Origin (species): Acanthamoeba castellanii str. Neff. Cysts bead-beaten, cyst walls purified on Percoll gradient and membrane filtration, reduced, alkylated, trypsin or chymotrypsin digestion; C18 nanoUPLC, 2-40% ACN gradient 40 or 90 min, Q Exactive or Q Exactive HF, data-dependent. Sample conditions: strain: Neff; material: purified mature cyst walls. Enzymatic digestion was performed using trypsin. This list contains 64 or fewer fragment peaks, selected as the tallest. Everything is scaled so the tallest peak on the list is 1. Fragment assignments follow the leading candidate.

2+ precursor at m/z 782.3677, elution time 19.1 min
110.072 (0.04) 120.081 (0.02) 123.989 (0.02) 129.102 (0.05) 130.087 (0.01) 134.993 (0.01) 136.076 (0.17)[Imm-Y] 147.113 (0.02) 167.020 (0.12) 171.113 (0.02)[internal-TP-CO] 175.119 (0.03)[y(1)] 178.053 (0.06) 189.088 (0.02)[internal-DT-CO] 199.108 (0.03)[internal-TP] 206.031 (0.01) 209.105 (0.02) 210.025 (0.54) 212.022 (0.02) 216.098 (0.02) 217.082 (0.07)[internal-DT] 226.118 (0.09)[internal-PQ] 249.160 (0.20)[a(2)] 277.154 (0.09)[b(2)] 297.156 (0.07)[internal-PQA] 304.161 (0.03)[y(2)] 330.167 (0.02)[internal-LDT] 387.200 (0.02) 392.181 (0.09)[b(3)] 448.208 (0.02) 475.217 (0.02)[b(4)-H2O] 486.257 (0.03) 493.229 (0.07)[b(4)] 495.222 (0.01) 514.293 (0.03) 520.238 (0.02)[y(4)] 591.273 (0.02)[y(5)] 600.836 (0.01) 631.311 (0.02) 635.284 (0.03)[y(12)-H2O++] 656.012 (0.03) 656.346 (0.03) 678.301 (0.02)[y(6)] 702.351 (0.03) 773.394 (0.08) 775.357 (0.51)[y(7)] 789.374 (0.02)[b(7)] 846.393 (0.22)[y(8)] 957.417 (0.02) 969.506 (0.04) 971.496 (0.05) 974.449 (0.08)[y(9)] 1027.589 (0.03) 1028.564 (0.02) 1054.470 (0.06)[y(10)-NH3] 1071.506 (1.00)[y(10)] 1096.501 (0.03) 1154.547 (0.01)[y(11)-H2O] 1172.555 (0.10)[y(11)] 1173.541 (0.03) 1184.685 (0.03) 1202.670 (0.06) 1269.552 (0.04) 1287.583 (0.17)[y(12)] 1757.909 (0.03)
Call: YLDTPQAPSASEER - 0.99
Mods: none; Elemental formula: C66H102N18O26; Calculated mass: 1562.7213 Da; Error: -0.3 ppm; Cleavages seen: 11 of 13; From protein: Phosphoribosyltransferase (ACA1_155760, L8H1J0); Residues: 211-224; Protein's organism: Acanthamoeba castellanii; Residues the ladder does not order: Y1-L2, S11-E12